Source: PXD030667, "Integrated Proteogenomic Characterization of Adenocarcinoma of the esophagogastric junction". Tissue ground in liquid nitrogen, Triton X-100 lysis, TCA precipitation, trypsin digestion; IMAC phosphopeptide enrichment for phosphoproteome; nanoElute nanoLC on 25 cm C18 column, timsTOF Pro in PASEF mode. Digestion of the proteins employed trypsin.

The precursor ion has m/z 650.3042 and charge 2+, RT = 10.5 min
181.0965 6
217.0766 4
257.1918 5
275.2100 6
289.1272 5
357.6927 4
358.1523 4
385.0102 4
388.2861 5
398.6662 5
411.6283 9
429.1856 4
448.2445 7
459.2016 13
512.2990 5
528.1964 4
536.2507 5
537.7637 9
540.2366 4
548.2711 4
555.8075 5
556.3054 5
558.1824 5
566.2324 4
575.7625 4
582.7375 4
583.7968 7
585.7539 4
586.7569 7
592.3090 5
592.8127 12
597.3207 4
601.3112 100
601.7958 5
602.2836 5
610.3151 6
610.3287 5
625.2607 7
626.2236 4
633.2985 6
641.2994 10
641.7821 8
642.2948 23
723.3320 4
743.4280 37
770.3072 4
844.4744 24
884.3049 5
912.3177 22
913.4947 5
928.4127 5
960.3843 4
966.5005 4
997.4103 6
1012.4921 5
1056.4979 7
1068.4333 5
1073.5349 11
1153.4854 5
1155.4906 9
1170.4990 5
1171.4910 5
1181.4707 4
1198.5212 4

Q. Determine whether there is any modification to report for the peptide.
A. Yes. Present: carbamidomethylation on C2 and phosphorylation on S3.

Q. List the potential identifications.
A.
* KC(cam)S(ph)TPEEIKK	98%

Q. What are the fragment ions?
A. 275.2100 = y2, 289.1272 = b2, 358.1523 = b3-H3PO4, 388.2861 = y3, 459.2016 = b4-H3PO4, 597.3207 = int. PEEIK, 601.3112 = precursor-H3PO4 2+, 641.2994 = precursor-H2O 2+, 641.7821 = precursor-NH3 2+, 743.4280 = y6, 844.4744 = y7, 912.3177 = b7, 913.4947 = y8-H3PO4, 1073.5349 = y9-H3PO4, 1153.4854 = b9, 1171.4910 = y9

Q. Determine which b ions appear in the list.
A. b2, b7 and b9.